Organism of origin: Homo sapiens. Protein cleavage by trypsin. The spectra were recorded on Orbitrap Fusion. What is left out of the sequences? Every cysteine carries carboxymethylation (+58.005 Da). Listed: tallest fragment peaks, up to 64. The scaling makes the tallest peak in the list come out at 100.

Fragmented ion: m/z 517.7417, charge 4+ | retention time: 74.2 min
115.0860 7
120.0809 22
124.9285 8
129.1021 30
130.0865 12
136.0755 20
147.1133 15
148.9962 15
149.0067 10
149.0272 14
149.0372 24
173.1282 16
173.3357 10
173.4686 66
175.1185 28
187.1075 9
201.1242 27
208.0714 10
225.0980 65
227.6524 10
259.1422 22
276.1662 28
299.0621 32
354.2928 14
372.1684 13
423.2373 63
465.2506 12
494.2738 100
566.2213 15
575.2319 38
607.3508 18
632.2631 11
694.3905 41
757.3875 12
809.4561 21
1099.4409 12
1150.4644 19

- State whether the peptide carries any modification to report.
  Modifications to report: none.

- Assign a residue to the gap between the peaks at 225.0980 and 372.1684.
  Subtraction gives 147.0704, which matches the residue mass of phenylalanine (F) (147.0684).

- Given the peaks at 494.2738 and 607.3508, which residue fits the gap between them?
  Gap 113.0770: leucine or isoleucine (L/I), residue mass 113.0841.

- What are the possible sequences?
  SHFECEKETPQSLAFTR, near certain

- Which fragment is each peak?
  - F immonium, 120.0809
- int SL-CO, 173.1282
- y1, 175.1185
- int SL, 201.1242
- b2, 225.0980
- y2-NH3, 259.1422
- y2, 276.1662
- b3, 372.1684
- y3, 423.2373
- y4, 494.2738
- b9-H2O(2+), 566.2213
- b9(2+), 575.2319
- y5, 607.3508
- y6, 694.3905

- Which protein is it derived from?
  Tight junction protein 2 (TJP2, Q9UDY2), residues 611 to 627.